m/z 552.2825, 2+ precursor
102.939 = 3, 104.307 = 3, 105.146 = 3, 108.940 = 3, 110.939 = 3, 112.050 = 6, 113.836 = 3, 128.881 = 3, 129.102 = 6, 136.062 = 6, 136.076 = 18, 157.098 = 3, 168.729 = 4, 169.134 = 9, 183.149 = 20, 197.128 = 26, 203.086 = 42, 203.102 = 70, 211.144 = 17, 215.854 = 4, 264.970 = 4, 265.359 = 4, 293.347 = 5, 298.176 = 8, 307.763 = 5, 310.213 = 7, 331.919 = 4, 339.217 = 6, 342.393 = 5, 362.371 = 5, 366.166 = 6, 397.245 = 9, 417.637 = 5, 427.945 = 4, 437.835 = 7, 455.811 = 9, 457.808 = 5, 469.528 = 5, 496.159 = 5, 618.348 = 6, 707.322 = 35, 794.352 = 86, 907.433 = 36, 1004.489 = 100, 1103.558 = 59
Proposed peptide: VPISPSSDSSK
Chance of being right: 0.80
Alternative assignments: something else [0.20]
Peak labels: 129.10: y(1)-H2O | 169.13: a(2) | 183.15: int PI-CO | 197.13: b(2) | 211.14: int PI | 298.18: int PIS | 310.21: b(3) | 397.25: b(4) | 707.32: y(7) | 794.35: y(8) | 907.43: y(9) | 1004.49: y(10) | 1103.56: prec

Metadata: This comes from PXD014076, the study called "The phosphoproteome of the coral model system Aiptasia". Derived from Exaiptasia diaphana. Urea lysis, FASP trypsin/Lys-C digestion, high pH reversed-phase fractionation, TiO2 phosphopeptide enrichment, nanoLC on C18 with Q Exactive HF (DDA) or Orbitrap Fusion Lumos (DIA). The sample: material: whole anemones; extract: TiO2 phosphopeptide enrichment after high pH fractionation. Cleavage enzyme: trypsin. Peaks come from MaxQuant's processed lists, in which most multiply charged fragments are given as 1+.